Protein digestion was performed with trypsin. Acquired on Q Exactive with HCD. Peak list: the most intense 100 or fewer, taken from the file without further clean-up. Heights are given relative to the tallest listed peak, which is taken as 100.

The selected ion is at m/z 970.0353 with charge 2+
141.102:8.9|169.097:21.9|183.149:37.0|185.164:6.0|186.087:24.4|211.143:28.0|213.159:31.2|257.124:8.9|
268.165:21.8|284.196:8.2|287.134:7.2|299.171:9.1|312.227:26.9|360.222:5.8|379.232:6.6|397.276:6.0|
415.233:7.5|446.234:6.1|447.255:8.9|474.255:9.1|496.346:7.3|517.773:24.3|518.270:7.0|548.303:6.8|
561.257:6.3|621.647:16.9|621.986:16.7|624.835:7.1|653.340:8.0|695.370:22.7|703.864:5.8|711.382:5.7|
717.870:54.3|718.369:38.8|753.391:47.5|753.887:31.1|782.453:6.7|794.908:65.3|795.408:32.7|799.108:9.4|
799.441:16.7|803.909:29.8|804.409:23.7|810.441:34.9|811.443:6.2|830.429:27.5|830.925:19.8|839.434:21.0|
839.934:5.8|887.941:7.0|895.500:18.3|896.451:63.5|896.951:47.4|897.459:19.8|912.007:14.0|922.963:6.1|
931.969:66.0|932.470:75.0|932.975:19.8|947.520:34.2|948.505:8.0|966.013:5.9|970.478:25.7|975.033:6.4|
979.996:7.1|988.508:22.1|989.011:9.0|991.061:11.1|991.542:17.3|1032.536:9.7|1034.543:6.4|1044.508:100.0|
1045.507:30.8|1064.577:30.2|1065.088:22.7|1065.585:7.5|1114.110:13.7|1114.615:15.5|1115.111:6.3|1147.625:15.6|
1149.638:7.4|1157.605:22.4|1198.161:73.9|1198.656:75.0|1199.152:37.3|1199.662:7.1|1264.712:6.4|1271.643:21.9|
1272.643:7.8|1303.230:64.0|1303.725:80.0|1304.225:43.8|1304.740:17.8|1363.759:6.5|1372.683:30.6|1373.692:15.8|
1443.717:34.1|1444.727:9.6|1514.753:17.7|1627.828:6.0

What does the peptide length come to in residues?
18 amino acid residues.

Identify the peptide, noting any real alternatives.
1. VLVLAATNLPWSIDEAAR, probability 0.99

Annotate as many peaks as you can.
446.234 = y4, 561.257 = y5, 1044.508 = y9, 1271.643 = y11, 1372.683 = y12, 1443.717 = y13, 1514.753 = y14, 1627.828 = y15, 213.159 = b2, 312.227 = b3, 496.346 = b5, 185.164 = a2, 284.196 = int. VLA, 287.134 = int. ATN, 397.276 = int. LVLA, 1045.507 = y9 M+1, 1272.643 = y11 M+1, 1373.692 = y12 M+1, 1444.727 = y13 M+1

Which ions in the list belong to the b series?
b2, b3 and b5.

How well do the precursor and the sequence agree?
Using the theoretical m/z of 970.0360, one obtains an error of -0.7 ppm.

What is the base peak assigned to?
The identity of the m/z 1044.508 peak is y9: the last 9 residues (PWSIDEAAR), charge 1+.

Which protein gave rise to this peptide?
Protein SAP1 (SAP1, P39955), residues 762 to 779.